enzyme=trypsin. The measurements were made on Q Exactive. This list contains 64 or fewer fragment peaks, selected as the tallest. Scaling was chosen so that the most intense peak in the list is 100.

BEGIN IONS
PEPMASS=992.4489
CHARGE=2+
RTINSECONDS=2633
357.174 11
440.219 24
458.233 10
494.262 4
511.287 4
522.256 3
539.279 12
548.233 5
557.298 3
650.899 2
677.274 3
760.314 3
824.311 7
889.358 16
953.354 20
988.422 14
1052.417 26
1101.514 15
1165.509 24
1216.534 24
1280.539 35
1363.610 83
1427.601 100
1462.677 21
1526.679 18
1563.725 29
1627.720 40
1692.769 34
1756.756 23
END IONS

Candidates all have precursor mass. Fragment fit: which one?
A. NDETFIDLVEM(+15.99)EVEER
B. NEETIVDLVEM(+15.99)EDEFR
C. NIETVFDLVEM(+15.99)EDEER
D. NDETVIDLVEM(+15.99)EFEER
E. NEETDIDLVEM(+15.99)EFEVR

(C)

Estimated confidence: 0.99
Interpreted peaks: y4+ 548.233 | y5+ 677.274 | y6+ 824.311 | y7+ 953.354 | y8+ 1052.417 | y9+ 1165.509 | y10+ 1280.539 | y11+ 1427.601 | y12+ 1526.679 | y13+ 1627.720 | y14+ 1756.756 | b3+ 357.174 | b4+ 458.233 | b5+ 557.298 | y6-CH4SO+ 760.314 | y7-CH4SO+ 889.358 | y8-CH4SO+ 988.422 | y9-CH4SO+ 1101.514 | y10-CH4SO+ 1216.534 | y11-CH4SO+ 1363.610 | y12-CH4SO+ 1462.677 | y13-CH4SO+ 1563.725 | y14-CH4SO+ 1692.769 | b4-H2O+ 440.219 | b5-H2O+ 539.279